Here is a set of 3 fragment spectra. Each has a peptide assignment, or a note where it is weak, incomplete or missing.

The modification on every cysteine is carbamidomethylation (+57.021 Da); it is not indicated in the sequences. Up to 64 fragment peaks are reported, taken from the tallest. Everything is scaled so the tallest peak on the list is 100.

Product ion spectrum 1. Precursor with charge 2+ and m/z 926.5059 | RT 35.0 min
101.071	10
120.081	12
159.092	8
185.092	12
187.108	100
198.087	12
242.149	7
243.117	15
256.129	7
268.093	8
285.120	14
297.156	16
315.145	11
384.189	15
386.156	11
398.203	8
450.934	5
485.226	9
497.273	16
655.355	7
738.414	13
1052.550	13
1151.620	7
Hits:
* SPAQILQWQVLSNTVPA - near certain
Matched intensity: 70%
Backbone bonds with an ion: 8 of 16
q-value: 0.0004
Protein: Kappa-casein (CSN3, P02668)
Protein positions: 90-106
Residues the ladder does not order: S1-P2, L6-Q7, W8-Q9, L11-V15, P16-A17
Identified fragments:
101.071 immonium Q
159.092 immonium W
185.092 b2+
187.108 y2+
242.149 internal QI
256.129 b3+
297.156 internal PAQ
315.145 internal QW
384.189 b4+
497.273 b5+
738.414 b7+
1052.550 b9+
1151.620 b10+

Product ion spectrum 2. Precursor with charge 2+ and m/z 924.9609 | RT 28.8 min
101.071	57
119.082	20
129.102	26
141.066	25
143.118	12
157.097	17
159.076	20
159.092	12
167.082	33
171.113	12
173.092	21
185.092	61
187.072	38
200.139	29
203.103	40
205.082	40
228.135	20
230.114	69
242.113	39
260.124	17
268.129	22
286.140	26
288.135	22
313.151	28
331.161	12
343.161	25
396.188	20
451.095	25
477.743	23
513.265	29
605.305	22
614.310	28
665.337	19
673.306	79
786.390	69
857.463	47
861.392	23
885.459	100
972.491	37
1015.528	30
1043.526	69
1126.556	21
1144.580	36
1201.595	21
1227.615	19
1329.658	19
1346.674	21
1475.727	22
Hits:
* TWRNDLVSATTTQVADA - near certain
Matched intensity: 81%
Backbone bonds with an ion: 9 of 16
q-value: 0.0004
Protein: Inter-alpha-trypsin inhibitor heavy chain 2 (ITIH2, F7DAF6)
Protein positions: 357-373
Residues the ladder does not order: T1-W2, R3-D5, Q13-A15, D16-A17
Identified fragments:
101.071 immonium Q
141.066 internal SA-H2O
143.118 internal VA-CO
159.076 internal SA
159.092 immonium W
171.113 internal VA
173.092 internal AT
185.092 internal TT-H2O
187.072 y2-H2O+
200.139 internal QV-CO
203.103 internal TT
205.082 y2+
228.135 internal QV
230.114 internal TQ
242.113 internal SAT-H2O
260.124 internal SAT
286.140 internal VAD
288.135 b2+
313.151 internal TTQ-H2O
331.161 internal TTQ
343.161 internal NDL
477.743 b8-H2O++
513.265 b9-H2O++
614.310 b11-H2O++
673.306 b5+
786.390 b6+
857.463 a7+
885.459 b7+
972.491 b8+
1015.528 a9+
1043.526 b9+
1126.556 b10-H2O+
1144.580 b10+
1227.615 b11-H2O+
1346.674 b12+

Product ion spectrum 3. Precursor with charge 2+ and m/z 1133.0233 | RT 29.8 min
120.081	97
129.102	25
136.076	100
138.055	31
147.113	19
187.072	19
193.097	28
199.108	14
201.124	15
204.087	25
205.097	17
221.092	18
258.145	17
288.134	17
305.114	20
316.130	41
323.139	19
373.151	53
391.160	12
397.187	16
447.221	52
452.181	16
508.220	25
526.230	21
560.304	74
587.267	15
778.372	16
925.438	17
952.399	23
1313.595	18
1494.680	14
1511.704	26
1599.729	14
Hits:
* EGFGYLSPTGTTEFW[Dioxidation]LGNEK - toss-up
Identified fragments:
120.081 immonium F
129.102 y1-H2O+
136.076 immonium Y
147.113 y1+
187.072 b2+
193.097 internal GY-CO
199.108 internal PT
201.124 internal LS
205.097 internal GF
221.092 internal GY
258.145 y2-H2O+
316.130 b3-H2O+
373.151 b4-H2O+
391.160 b4+
447.221 y4+
560.304 y5+
587.267 internal PTGTTE
778.372 y6+
925.438 y7+
1313.595 y11+
1494.680 y13-NH3+
1511.704 y13+

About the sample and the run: Species: Equus caballus. Synovial fluid from horses with varying osteoarthritis severity was analysed by label-free proteomics, both native and after ProteoMiner depletion. The study aims to find protein markers that stratify osteoarthritis severity. The enzyme used for digestion was trypsin. For these measurements the instrument was Q Exactive.